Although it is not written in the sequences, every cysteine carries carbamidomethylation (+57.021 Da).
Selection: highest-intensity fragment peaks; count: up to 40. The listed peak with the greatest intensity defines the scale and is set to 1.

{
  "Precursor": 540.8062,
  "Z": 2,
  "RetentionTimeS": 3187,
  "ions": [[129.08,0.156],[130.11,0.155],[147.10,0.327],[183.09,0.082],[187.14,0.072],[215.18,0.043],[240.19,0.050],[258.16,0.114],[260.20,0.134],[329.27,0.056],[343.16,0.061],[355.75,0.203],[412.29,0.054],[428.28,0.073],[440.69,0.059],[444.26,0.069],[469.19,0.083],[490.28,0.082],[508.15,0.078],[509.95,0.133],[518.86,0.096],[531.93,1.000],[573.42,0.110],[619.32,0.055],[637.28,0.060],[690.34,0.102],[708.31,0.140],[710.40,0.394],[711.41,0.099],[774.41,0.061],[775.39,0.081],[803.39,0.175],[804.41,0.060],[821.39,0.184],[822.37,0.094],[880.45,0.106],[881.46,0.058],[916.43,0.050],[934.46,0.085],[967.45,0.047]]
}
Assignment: [Acetyl]-TGGIHEALLK
Confidence: 85%
Formula: C48H81N13O15
Calculated monoisotopic mass: 1079.5975 Da
Observed mass: 1079.598 Da
Residues the ladder does not order: none
Fragment annotation:
  147.10 y1 +K
  260.20 y2 +L
  444.26 y4 +AL
  573.42 y5 +E
  710.40 y6 +H
  355.75 y6++
  412.29 y7++ +I
  880.45 y8 +G
  440.69 y8++
  469.19 y9++ +G
  258.16 b3 +[Acetyl]-TGG
  508.15 b5 +IH
  637.28 b6 +E
  708.31 b7 +A
  821.39 b8 +L
  934.46 b9 +L
  129.08 y1-H2O
  183.09 b2-H2O
  240.19 b3-H2O
  490.28 b5-H2O
  619.32 b6-H2O
  690.34 b7-H2O
  803.39 b8-H2O
  916.43 b9-H2O
  343.16 a4
  531.93 precursor-H2O++
  711.41 y6 isotope
  822.37 b8 isotope
  881.46 y8 isotope

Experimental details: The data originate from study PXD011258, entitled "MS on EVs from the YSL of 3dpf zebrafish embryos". This sample is of Danio rerio origin. Embryos dissociated with collagenase I; exosomes isolated from supernatant by ultracentrifugation; GFP-trap enrichment; nanoLC C18 100 min gradient on Orbitrap Fusion, HCD with ion trap MS2. Peptides were generated by digestion with trypsin. MS/MS on LTQ Orbitrap, fragmentation by HCD. Expect fragment mass errors of up to 0.5 m/z.